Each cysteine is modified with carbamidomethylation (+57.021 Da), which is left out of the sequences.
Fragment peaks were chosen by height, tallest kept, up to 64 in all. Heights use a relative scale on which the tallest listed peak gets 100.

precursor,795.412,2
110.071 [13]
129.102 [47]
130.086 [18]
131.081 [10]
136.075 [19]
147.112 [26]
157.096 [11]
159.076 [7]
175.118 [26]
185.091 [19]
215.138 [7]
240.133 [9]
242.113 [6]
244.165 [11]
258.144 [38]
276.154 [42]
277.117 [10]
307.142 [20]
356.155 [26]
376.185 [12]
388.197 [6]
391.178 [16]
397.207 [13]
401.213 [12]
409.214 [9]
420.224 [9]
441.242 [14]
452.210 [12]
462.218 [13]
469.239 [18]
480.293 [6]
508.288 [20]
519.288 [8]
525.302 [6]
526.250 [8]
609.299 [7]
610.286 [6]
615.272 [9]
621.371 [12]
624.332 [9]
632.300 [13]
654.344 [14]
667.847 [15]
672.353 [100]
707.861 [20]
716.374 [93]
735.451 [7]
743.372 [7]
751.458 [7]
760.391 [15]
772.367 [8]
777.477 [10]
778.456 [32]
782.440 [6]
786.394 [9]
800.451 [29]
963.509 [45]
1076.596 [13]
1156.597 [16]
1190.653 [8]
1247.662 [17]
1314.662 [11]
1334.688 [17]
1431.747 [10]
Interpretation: GTPSGNLYKPLADEK (0.99)
Calculated mass: 1588.8097 Da | Share of listed intensity explained: 69% | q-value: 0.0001 | Stretches of unproven order: G1-T2, G5-N6, P10-L11
Explained peaks:
110.071 [13] none
129.102 [47] y1-H2O
130.086 [18] y1-NH3
131.081 [10] a2
136.075 [19] imm(Y)
147.112 [26] y1
157.096 [11] int. PS-CO
159.076 [7] b2
175.118 [26] none
185.091 [19] int. PS
215.138 [7] none
240.133 [9] none
242.113 [6] int. PSG
244.165 [11] none
258.144 [38] y2-H2O
276.154 [42] y2
277.117 [10] none
307.142 [20] none
356.155 [26] int. PSGN
376.185 [12] none
388.197 [6] none
391.178 [16] y3
397.207 [13] int. PLAD
401.213 [12] none
409.214 [9] none
420.224 [9] none
441.242 [14] none
452.210 [12] none
462.218 [13] y4
469.239 [18] int. PSGNL
480.293 [6] none
508.288 [20] none
519.288 [8] int. NLYK
525.302 [6] none
526.250 [8] int. PLADE
609.299 [7] b7-H2O
610.286 [6] b7-NH3
615.272 [9] none
621.371 [12] none
624.332 [9] y11 2+
632.300 [13] int. PSGNLY
654.344 [14] y6-H2O
667.847 [15] y12 2+
672.353 [100] y6
707.861 [20] y13-NH3 2+
716.374 [93] y13 2+
735.451 [7] none
743.372 [7] none
751.458 [7] none
760.391 [15] none
772.367 [8] none
777.477 [10] none
778.456 [32] none
782.440 [6] y7-H2O
786.394 [9] none
800.451 [29] y7
963.509 [45] y8
1076.596 [13] y9
1156.597 [16] none
1190.653 [8] none
1247.662 [17] y11
1314.662 [11] b13
1334.688 [17] y12
1431.747 [10] y13

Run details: Enzyme: trypsin.